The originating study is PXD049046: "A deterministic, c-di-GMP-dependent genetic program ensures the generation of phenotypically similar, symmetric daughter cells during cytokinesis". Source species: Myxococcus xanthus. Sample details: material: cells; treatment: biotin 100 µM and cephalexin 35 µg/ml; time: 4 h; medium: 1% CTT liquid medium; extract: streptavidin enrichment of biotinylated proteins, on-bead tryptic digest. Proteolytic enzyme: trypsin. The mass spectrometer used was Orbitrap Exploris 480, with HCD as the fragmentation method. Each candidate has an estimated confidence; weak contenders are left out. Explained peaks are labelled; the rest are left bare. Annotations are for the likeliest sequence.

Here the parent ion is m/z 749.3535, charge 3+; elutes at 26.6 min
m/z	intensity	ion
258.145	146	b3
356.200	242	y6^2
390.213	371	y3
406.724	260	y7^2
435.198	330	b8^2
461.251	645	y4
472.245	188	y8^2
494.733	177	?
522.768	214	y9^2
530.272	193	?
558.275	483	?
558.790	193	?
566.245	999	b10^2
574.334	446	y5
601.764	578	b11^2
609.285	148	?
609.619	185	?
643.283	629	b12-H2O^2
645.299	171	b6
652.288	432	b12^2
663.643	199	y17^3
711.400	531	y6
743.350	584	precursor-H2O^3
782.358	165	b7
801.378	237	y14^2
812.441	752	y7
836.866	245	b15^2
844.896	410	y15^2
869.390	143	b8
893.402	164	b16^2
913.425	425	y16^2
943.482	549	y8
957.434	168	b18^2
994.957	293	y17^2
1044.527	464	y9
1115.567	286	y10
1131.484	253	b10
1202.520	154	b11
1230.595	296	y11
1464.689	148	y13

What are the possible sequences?
GSIYHSHSFDATMTHIAGWK
Assignment confidence: 0.99